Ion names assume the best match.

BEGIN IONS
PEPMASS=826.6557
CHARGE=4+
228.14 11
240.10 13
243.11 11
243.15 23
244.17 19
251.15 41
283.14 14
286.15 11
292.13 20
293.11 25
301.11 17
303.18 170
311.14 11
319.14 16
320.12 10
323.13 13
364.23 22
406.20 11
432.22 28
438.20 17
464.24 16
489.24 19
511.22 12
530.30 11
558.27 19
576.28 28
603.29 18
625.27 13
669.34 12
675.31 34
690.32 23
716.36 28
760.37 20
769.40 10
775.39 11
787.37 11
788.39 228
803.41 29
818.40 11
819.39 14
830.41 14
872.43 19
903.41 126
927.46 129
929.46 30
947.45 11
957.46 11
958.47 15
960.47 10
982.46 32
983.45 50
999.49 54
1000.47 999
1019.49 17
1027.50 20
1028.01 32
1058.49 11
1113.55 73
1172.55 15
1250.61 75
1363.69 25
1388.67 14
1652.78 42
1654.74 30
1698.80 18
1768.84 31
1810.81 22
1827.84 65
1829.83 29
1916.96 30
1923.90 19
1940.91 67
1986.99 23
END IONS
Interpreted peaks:
303.18,y2 +QR
432.22,y3 +E
675.31,y5 +NE
788.39,y6 +L
903.41,y7 +N[+0.9840]
1000.47,y8 +P
1113.55,y9 +L
1250.61,y10 +H
1363.69,y11 +L
803.41,y13(2+) +EI
958.47,y15(2+) +FY
1986.99,y16 +A
301.11,b3 +ADN
576.28,b5 +KF
690.32,b6 +N
818.40,b7 +K
947.45,b8 +E
1388.67,b12
1698.80,b14 +FY
1827.84,b15 +E
1940.91,b16 +I
1027.50,b17(2+) +L
286.15,y2-17
982.46,y8-18
983.45,y8-17
558.27,b5-18
929.46,b8-18
1058.49,b9-17
1810.81,b15-17
1923.90,b16-17
228.14,LN internal
243.15,NK internal
251.15,LH internal
283.14,FY-28 internal
293.11,YE internal
311.14,FY internal
364.23,ILH internal
406.20,YEI internal
511.22,AFYE internal
1028.01,b17(2+)+i
Proposed peptide: ADNKFNKEQQNAFYEILHLPN[+0.9840]LNEEQR
Est. probability: 99%
Not ruled out: none
Calculated monoisotopic mass: 3302.5956 Da
Matched intensity: 77%
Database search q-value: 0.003
Protein's organism: Staphylococcus aureus
Residues the ladder does not order: A1-N3, K4-F5, Q9-N11, F13-Y14, N23-E24, Q26-R27

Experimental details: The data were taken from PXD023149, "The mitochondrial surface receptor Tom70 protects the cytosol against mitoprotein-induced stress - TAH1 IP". Organism: Saccharomyces cerevisiae. Conditions of this sample: material: cell lysate; extract: GFP-Trap immunoprecipitate. The digest was prepared with trypsin. The spectra were recorded on Q Exactive HF. Fragment m/z values are singly charged equivalents where a charge could be assigned, and as recorded otherwise.